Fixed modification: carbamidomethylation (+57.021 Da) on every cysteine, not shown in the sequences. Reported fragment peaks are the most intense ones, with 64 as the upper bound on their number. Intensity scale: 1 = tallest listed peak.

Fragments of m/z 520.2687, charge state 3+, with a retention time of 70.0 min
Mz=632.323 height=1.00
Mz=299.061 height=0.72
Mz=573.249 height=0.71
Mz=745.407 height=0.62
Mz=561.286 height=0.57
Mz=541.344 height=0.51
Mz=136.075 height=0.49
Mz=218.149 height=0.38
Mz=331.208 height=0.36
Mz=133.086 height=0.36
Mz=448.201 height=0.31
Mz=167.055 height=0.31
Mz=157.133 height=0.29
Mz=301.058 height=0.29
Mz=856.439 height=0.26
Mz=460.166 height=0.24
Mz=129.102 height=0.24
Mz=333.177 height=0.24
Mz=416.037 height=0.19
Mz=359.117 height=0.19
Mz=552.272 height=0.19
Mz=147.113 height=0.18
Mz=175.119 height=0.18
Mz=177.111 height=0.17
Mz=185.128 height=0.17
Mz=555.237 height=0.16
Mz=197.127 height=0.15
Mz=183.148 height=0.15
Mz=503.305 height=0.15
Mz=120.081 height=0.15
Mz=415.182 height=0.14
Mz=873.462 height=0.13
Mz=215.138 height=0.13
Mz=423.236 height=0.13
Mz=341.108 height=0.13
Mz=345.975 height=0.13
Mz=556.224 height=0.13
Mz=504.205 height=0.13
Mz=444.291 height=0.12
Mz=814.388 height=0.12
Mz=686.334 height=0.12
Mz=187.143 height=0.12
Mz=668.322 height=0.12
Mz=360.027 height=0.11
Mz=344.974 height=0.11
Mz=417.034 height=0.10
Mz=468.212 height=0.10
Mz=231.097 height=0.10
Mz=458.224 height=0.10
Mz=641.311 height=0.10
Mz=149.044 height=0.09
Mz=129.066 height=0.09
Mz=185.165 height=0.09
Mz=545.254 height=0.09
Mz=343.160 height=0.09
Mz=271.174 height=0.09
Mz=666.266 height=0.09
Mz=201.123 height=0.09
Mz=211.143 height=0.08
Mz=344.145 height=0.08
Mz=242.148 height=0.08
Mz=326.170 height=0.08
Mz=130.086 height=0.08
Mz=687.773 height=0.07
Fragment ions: 147.11 [y1], 218.15 [y2], 333.18 [y3], 448.20 [y4], 561.29 [y5], 632.32 [y6], 745.41 [y7], 873.46 [y8], 215.14 [b2], 458.22 [b4], 573.25 [b5], 686.33 [b6], 814.39 [b7], 129.10 [y1-H2O], 130.09 [y1-NH3], 201.12 [y2-NH3], 856.44 [y8-NH3], 197.13 [b2-H2O], 326.17 [b3-H2O], 555.24 [b5-H2O], 556.22 [b5-NH3], 668.32 [b6-H2O], 187.14 [a2], 545.25 [a5], 157.13 [internal IA-CO], 185.13 [internal IA], 231.10 [internal TE], 242.15 [internal IQ], 341.11 [internal END-H2O], 343.16 [internal NDI], 344.15 [internal LDD], 359.12 [internal END], 415.18 [internal ALDD], 460.17 [internal TEND]
Ranked matches:
1) ITENDIQIALDDAK [0.99]
Share of listed intensity explained: 57% | Species: Homo sapiens | Precursor neutral mass: 1557.784 Da | Order not fixed by the main ion series: I1-T2, E3-N4

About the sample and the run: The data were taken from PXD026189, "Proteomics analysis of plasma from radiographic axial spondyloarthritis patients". The sample derives from Homo sapiens. The sample: material: depleted plasma; time: baseline; treatment: none (pre-treatment); clinical group: axial spondyloarthritis, responder. The protease used was trypsin. Note that the instrument was Q Exactive HF.